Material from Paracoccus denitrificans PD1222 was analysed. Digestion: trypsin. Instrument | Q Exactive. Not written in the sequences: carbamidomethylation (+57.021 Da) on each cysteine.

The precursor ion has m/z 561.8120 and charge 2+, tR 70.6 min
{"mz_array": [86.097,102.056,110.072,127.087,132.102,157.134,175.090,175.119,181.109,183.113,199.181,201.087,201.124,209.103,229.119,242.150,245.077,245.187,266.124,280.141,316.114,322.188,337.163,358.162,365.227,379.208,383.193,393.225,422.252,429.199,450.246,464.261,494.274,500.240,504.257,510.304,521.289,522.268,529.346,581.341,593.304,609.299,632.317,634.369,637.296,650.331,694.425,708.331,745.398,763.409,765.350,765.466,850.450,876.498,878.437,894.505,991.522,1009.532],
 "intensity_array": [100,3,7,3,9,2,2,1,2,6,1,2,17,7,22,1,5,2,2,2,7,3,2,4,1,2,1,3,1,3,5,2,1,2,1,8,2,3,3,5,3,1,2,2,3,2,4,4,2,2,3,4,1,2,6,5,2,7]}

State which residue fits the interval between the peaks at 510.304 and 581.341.
Observed 71.037, residue mass 71.037, matched to alanine (A).

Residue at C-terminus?
Leucine or isoleucine, symbol L/I.

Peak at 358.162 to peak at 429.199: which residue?
The residue mass of alanine (A) is 71.037, which matches the gap of 71.037.

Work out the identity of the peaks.
ion	m/z
y1	132.102
y2	245.187
y5	510.304
y6	581.341
y7	694.425
y8	765.466
y9	894.505
y10	1009.532
b2	229.119
b3	358.162
b4	429.199
b9	878.437
b10	991.522
y9-H2O	876.498
a2	201.124
internal-AH-CO	181.109
internal-EA	201.087
internal-AH	209.103
internal-AGL	242.150
internal-DE	245.077
internal-HAG	266.124
internal-AHA	280.141
internal-DEA	316.114
internal-LAH	322.188
internal-AHAG	337.163
internal-HAGL	379.208
internal-ALAH	393.225
imm. L/I	86.097
imm. E	102.056
imm. H	110.072

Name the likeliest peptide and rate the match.
IDEALAHAGLI
Est. probability: 99%